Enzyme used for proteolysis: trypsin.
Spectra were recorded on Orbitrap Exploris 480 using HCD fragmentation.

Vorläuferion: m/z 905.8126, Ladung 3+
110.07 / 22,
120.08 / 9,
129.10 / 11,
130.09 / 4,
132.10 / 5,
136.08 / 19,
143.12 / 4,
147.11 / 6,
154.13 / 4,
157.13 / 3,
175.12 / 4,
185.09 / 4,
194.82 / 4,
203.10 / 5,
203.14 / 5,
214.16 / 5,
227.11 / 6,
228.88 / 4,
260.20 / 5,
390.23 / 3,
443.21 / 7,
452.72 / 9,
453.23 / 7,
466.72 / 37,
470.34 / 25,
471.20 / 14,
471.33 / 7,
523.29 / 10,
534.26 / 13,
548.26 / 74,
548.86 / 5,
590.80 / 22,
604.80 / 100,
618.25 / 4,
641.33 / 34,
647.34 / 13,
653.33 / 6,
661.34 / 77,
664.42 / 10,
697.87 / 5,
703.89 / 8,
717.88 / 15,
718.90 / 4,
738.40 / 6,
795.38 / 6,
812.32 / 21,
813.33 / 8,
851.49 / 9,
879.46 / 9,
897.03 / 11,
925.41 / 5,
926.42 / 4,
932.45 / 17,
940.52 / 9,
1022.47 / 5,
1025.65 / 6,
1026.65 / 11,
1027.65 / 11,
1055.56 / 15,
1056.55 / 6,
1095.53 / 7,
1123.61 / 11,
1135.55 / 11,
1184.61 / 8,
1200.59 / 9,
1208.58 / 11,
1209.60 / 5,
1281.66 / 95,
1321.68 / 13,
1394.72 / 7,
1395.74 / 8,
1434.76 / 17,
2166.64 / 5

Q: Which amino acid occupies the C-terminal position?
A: Lysine, symbol K.

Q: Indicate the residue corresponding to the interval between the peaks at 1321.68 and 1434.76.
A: Here the gap is 113.08, a match for leucine or isoleucine (L/I) with its residue mass of 113.08.

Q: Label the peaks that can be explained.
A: b10²⁺ 604.80; y11 1281.66; b11²⁺ 661.34; b9²⁺ 548.26; b8²⁺ 466.72; y11²⁺ 641.33; y4 470.34; Imm-H 110.07; Imm-Y 136.08; b12 1434.76; b12²⁺ 717.88; y9 1055.56; b4 471.20; b11 1321.68; y1-H2O 129.10; b10 1208.58; y6 664.42; Imm-F 120.08; y8 940.52; y10 1184.61; y1 147.11; b7 795.38; int PE 227.11; int PNLHYL 738.40; y2 260.20; y12²⁺ 697.87; y1-NH3 130.09

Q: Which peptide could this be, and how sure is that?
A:
1. FEGHPNLHYLLLPEDFEGHPLIK, probability 99%

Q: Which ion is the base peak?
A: You are looking at b10²⁺ at m/z 604.80, which corresponds to the first 10 residues (FEGHPNLHYL), charge 2+.

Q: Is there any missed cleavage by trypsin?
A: No missed sites.